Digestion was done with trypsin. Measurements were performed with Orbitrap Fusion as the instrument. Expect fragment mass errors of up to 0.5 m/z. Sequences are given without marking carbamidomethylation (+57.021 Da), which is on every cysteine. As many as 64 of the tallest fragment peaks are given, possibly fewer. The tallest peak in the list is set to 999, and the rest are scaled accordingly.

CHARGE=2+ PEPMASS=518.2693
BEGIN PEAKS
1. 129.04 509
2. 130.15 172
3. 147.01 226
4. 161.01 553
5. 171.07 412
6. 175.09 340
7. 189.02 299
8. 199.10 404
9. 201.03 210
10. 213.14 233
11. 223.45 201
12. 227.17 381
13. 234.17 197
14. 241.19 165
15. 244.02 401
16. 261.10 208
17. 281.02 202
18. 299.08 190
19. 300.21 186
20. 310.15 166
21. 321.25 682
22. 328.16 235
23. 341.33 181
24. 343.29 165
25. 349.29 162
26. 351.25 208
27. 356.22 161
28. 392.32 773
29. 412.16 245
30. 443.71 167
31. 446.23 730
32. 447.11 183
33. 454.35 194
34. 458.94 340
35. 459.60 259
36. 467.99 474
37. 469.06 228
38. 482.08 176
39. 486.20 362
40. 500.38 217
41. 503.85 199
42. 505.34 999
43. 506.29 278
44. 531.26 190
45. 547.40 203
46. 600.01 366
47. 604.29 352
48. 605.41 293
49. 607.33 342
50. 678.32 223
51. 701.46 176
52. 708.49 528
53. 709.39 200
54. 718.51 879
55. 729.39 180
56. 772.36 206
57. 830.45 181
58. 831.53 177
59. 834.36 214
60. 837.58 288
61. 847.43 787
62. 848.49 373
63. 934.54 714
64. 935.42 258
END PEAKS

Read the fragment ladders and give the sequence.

A neutral mass of 1034.524 Da follows from the precursor at m/z 518.2693 with charge 2+.

y series, reading in from the C-terminus, initial value water plus a proton (19.018):
y1 147.01: +127.99 = K/Q
y2 234.17: +87.16 = S
y3 321.25: +87.08 = S
y4 392.32: +71.07 = A
y5 505.34: +113.02 = L/I
y6 604.29: +98.95 = V
y7 718.51: +114.22 = N
y8 847.43: +128.92 = E
y9 934.54: +87.11 = S
Step from the final y ion to the whole peptide (MH+): 100.99 = T

Take a proton (1.007) as the start and read the b series from the N-terminus:
b2 189.02: +188.01 = maybe G + M, or S + T; order not shown
b(n) 531.26: +342.24 = maybe R + W; order not shown

With a calculated mass of 1034.524 Da, TSENVLASSK is the matched peptide. The masses do not tell L from I or K from Q, so that choice is not read from the ladders.

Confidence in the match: near certain
Ion assignments: 147.01 is y1; 234.17 is y2; 321.25 is y3; 392.32 is y4; 505.34 is y5; 604.29 is y6; 718.51 is y7; 847.43 is y8; 934.54 is y9; 467.99 is y9++; 189.02 is b2; 531.26 is b5; 701.46 is y7-NH3; 830.45 is y8-NH3; 171.07 is b2-H2O; 161.01 is a2; 506.29 is y5 isotope; 848.49 is y8 isotope; 935.42 is y9 isotope